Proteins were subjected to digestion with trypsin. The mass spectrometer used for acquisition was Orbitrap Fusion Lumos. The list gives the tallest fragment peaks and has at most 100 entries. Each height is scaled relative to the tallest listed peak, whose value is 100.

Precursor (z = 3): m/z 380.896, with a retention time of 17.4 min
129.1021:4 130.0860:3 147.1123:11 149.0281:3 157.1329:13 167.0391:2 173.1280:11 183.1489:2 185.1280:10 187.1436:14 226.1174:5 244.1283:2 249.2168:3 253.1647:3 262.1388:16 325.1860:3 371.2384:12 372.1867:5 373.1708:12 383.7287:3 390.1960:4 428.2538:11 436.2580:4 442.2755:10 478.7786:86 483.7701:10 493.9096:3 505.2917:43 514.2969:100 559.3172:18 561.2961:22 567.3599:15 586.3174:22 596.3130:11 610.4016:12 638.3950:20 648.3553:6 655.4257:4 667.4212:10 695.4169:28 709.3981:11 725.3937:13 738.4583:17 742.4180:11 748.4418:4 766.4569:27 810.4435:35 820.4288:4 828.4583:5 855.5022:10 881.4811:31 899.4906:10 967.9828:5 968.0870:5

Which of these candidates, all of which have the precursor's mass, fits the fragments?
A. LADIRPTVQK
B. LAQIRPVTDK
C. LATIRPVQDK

C, sequence LATIRPVQDK. Per candidate, the matched b and y ions number 4 for A, 6 for B and 10 for C.

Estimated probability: 99%
Explained peaks: 147.1123 y_1 | 262.1388 y_2 | 390.1960 y_3 | 586.3174 y_5 | 742.4180 y_6 | 855.5022 y_7 | 428.2538 y_7++ | 478.7786 y_8++ | 514.2969 y_9++ | 185.1280 b_2 | 129.1021 y_1-H2O | 130.0860 y_1-NH3 | 244.1283 y_2-H2O | 372.1867 y_3-H2O | 373.1708 y_3-NH3 | 725.3937 y_6-NH3 | 505.2917 y_9-H2O++ | 157.1329 a_2 | 325.1860 internal-PVQ | 371.2384 internal-TIR | 442.2755 internal-ATIR